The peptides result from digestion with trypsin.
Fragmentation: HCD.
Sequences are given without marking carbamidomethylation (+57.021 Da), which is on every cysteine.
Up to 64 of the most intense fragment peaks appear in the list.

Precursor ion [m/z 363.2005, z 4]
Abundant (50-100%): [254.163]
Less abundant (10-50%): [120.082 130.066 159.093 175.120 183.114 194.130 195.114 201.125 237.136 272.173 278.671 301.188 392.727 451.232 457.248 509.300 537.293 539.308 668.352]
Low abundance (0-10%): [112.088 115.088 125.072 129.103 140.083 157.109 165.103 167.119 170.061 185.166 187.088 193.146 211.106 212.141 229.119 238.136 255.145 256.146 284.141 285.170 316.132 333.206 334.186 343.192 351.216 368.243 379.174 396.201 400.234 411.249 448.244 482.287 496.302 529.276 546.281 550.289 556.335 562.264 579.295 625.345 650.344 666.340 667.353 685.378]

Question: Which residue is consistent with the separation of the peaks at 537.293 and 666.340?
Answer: It works out to 129.047, which fits glutamate (E) (residue mass 129.043).

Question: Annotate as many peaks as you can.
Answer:
112.088  immonium R-NH3
157.109  y1-H2O
159.093  immonium W
167.119  internal PP-CO
175.120  y1
195.114  internal PP
201.125  internal EV-CO
229.119  internal EV
237.136  b2-NH3
254.163  b2
255.145  y2-NH3
256.146  internal PW-CO
272.173  y2
278.671  y5++
284.141  internal PW
285.170  internal GAR
316.132  internal WE
333.206  b3-H2O
334.186  b3-NH3
343.192  y6++
351.216  b3
392.727  y7++
411.249  y3-NH3
448.244  y8-H2O++
457.248  y8++
482.287  y4-NH3
509.300  a4
537.293  b4
539.308  y5-NH3
550.289  y9++
556.335  y5
666.340  b5
668.352  y6-NH3
685.378  y6

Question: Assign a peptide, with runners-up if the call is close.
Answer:
* RPPWEVEGARPR (confident)

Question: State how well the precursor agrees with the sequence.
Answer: Theoretical m/z = 363.1982, thus error = +6.3 ppm.

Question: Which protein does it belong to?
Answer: Transcriptional repressor NF-X1 (NFX1, Q12986), residues 245 to 256.

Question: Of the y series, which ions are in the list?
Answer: y1, y2, y5, y6, y7, y8 and y9.